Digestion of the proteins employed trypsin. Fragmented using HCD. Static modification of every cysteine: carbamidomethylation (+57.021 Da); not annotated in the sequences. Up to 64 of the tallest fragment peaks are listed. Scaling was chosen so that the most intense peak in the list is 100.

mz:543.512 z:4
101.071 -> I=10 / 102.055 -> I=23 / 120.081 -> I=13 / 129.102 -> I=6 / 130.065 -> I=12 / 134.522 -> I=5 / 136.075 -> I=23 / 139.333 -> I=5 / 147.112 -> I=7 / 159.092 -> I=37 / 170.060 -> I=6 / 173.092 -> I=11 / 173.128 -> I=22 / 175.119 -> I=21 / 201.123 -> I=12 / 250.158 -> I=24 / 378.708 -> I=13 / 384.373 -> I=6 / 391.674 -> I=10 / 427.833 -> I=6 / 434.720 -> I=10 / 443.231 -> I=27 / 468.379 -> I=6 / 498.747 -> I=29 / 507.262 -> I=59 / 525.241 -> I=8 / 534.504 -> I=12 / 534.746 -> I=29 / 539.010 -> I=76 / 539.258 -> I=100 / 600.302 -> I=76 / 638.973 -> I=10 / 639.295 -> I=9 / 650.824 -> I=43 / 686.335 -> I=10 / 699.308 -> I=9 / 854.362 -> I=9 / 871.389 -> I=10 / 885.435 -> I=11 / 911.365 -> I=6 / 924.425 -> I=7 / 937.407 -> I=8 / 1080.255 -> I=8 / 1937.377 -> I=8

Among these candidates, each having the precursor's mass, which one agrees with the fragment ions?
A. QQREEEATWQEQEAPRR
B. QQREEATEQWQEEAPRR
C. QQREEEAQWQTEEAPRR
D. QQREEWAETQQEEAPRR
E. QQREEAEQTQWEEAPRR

Answer A: QQREEEATWQEQEAPRR. b and y ions that find a matching peak: 10 for A, 5 for B, 6 for C, 5 for D and 5 for E.

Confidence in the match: 99%
Peak assignments: y1 at 175.119; y4++ at 250.158; y6++ at 378.708; y7++ at 443.231; y8++ at 507.262; y9++ at 600.302; y10++ at 650.824; y11++ at 686.335; y15+++ at 638.973; b7 at 871.389; y7-NH3++ at 434.720; y8-NH3++ at 498.747; b4-NH3 at 525.241; b6-H2O++ at 391.674; b7-NH3 at 854.362; b11-H2O++ at 699.308; a1 at 101.071; precursor-H2O++++ at 539.010; precursor-NH3++++ at 539.258; AT internal at 173.092; E immonium at 102.055; W immonium at 159.092